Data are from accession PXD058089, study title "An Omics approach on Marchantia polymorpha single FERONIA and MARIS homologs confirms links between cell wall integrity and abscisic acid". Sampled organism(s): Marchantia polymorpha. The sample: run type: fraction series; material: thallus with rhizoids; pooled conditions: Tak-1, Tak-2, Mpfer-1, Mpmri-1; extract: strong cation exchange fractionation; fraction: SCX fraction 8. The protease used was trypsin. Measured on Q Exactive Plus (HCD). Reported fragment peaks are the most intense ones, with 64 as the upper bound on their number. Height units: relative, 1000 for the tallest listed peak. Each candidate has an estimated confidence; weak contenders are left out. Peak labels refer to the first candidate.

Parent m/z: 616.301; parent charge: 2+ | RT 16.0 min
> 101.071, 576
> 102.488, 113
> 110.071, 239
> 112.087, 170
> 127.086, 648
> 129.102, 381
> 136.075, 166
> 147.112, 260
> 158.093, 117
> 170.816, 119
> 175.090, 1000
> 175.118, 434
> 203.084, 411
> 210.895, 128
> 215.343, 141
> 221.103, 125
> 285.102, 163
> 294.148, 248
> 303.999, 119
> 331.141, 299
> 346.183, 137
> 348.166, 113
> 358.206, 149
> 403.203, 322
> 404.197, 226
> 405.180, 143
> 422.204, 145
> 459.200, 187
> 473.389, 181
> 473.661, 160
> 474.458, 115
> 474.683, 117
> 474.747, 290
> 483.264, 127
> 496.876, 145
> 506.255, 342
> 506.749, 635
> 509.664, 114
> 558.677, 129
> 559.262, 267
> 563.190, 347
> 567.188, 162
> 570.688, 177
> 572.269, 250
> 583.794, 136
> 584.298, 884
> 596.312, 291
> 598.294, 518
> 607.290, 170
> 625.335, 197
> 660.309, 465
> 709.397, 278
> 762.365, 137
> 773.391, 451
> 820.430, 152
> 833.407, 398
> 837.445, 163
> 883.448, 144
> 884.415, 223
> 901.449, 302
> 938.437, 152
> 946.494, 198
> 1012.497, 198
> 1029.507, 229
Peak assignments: 147.112 y1 +K, 294.148 y2 +M[+15.9949], 422.204 y3 +Q, 559.262 y4 +H, 660.309 y5 +T, 773.391 y6 +L, 901.449 y7 +Q, 1029.507 y8 +Q, 203.084 b2 +AM, 331.141 b3 +Q, 459.200 b4 +Q, 938.437 b8, 129.102 y1-H2O, 358.206 y3-CH4SO, 404.197 y3-H2O, 405.180 y3-NH3, 596.312 y5-CH4SO, 709.397 y6-CH4SO, 883.448 y7-H2O, 506.255 y8-H2O++, 506.749 y8-NH3++, 572.269 y9-NH3++, 175.090 a2, 584.298 p-CH4SO++, 607.290 p-H2O++, 101.071 immonium Q, 110.071 immonium H
Proposed peptide: AMQQLTHQM[+15.9949]K
Assignment confidence: 99%
PTMs: oxidation on M9; Explained intensity: 55%; Bond coverage: 8 of 9; Precursor neutral mass: 1230.587 Da